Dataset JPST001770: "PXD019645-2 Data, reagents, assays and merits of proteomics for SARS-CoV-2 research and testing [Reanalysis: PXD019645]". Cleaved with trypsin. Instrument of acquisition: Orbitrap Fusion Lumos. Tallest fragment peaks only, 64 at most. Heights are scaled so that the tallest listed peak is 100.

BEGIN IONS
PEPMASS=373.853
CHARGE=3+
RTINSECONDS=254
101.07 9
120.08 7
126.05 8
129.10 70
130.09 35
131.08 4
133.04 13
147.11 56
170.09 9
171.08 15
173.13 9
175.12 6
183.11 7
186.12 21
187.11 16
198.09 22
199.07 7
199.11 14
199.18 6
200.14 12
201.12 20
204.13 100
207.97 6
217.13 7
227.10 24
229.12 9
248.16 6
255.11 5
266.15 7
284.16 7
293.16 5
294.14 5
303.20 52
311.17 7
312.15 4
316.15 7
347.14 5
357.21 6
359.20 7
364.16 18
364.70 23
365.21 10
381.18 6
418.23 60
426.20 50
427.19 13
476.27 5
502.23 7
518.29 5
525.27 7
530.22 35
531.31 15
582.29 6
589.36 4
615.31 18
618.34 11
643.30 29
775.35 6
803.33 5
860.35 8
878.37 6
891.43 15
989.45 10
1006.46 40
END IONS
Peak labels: y1+ (147.11) | y2+ (204.13) | y3+ (364.16) | y7+ (891.43) | y8+ (1006.46) | b2+ (229.12) | b5+ (643.30) | y1-H2O+ (129.10) | y1-NH3+ (130.09) | y2-H2O+ (186.12) | y2-NH3+ (187.11) | y3-NH3+ (347.14) | a2+ (201.12) | a5+ (615.31) | int. DREE (530.22) | imm(C(cam)) (133.04)
Candidates:
1) IDREEIC(cam)GK, 50%
2) LDREEIC(cam)GK, 50%
Precursor neutral mass: 1118.537 Da